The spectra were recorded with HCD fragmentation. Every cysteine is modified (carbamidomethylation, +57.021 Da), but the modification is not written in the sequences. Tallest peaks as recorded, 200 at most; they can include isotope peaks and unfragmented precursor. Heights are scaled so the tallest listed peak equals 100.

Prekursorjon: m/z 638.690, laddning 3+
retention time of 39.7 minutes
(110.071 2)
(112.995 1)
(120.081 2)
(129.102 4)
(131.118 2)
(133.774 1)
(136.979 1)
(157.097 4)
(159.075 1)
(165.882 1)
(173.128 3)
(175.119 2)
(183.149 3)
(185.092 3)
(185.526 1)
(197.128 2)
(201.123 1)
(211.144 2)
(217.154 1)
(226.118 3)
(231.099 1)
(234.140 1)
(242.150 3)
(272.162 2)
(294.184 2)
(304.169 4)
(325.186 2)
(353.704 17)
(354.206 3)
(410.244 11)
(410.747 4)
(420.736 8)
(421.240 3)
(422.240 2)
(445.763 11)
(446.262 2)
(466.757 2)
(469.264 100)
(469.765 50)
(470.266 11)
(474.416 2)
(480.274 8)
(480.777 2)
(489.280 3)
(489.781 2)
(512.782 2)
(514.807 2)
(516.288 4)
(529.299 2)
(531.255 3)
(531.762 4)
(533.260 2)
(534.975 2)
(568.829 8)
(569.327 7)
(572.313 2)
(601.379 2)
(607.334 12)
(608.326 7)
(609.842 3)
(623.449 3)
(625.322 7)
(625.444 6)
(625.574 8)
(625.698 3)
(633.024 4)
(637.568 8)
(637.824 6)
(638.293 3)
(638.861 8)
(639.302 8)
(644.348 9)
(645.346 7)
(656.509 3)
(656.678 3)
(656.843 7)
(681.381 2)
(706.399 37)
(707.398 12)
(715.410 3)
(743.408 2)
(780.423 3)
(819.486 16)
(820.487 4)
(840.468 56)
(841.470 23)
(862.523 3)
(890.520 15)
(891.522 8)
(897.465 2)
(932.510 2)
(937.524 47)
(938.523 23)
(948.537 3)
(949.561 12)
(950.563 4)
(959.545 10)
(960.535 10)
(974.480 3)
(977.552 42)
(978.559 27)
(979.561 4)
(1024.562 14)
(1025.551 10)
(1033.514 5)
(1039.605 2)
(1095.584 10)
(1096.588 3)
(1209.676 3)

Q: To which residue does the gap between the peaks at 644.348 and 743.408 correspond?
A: They sit 99.060 apart, and that matches valine (V) (residue mass 99.068).

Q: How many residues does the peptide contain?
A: It contains 18 residues.

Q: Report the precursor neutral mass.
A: The calculation (m/z − 1.00728) × 3 returns 1913.048 Da.

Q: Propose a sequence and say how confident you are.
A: RPQPQVLASPPVQNGGLR (90%)

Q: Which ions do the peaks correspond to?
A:
469.264 y9++
840.468 y8+
469.765 y9++ isotope
937.524 y9+
977.552 b9+
706.399 b6+
978.559 b9+ isotope
841.470 y8+ isotope
938.523 y9+ isotope
353.704 b6++
819.486 b7+
890.520 b8+
1024.562 y10+
607.334 b5+
707.398 b6+ isotope
949.561 a9+
470.266 y9++ 2nd isotope
410.244 b7++
445.763 b8++
959.545 b9-H2O+
1095.584 y11+
960.535 b9-NH3+
644.348 y6+
420.736 y8++
480.274 b9-H2O++
891.522 b8+ isotope
645.346 y6+ isotope
516.288 y5+
820.487 b7+ isotope
410.747 b7++ isotope
304.169 b5++
633.024 p-NH3+++
950.563 a9+ isotope
979.561 b9+ 2nd isotope
157.097 SP-CO internal
421.240 y8++ isotope
862.523 a8+
354.206 b6++ isotope
185.092 SP internal
226.118 PQ internal
1096.588 y11+ isotope
489.280 b9++
743.408 y7+
480.777 b9-H2O++ isotope
197.128 PV internal
489.781 b9++ isotope
512.782 y10++
325.186 PQV internal
529.299 b10-NH3++
446.262 b8++ isotope
175.119 y1+
422.240 PPVQ internal
272.162 LAS internal
159.075 AS internal

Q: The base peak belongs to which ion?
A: The peak at m/z 469.264 is the ion y9++, which here means the last 9 residues (PPVQNGGLR), charge 2+.

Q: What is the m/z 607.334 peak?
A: That's b5+ at m/z 607.334, in other words the first 5 residues (RPQPQ), charge 1+.

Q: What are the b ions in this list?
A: b5, b6, b7, b8 and b9.